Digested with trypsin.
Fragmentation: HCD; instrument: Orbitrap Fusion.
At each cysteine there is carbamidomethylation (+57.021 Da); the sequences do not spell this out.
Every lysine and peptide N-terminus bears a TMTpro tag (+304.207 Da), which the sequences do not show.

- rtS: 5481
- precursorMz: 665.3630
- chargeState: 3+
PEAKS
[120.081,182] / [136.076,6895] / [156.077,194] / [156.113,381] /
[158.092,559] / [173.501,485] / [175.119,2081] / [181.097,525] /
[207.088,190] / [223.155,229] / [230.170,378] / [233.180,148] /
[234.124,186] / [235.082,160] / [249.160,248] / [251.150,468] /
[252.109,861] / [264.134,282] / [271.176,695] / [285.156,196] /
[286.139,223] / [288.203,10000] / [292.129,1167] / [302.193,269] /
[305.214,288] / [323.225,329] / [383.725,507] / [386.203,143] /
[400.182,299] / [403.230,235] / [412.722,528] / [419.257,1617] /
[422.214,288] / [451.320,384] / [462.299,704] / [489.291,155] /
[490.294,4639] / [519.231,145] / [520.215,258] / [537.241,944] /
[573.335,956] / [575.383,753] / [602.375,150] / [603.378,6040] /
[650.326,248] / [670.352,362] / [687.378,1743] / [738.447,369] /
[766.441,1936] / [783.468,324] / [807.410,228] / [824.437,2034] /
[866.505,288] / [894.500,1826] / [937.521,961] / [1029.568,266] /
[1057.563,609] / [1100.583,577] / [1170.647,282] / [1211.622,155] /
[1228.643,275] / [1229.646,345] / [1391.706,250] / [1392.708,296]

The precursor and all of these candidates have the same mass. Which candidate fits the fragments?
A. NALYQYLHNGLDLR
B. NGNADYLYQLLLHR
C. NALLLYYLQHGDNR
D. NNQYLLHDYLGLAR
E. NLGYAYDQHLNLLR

Answer: A
How many b and y ions match? 18 for A, 2 for B, 5 for C, 6 for D and 3 for E.

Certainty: near certain, 99%
Peaks accounted for: 288.203 (y2); 136.076 (immonium Y); 603.378 (b3); 490.294 (b2); 175.119 (y1); 824.437 (y7); 766.441 (b4); 894.500 (b5); 687.378 (y6); 419.257 (b1); 292.129 (int. YQ); 937.521 (y8); 573.335 (y5); 252.109 (int. HN); 575.383 (a3); 462.299 (a2); 271.176 (y2-NH3); 1057.563 (b6); 1100.583 (y9); 158.092 (y1-NH3); 412.722 (y7²⁺); 251.150 (int. LH); 738.447 (a4); 670.352 (y6-NH3); 1229.646 (y10 iso1); 400.182 (int. NGLD); 1392.708 (y11 iso1); 422.214 (int. LHNG); 866.505 (a5); 305.214 (tag ion); 1170.647 (b7); 264.134 (int. YQ-CO); 1228.643 (y10); 1029.568 (a6); 1391.706 (y11); 403.230 (y3); 223.155 (int. LH-CO); 807.410 (y7-NH3); 286.139 (int. GLD); 285.156 (int. NGL); 1211.622 (y10-NH3); 386.203 (y3-NH3)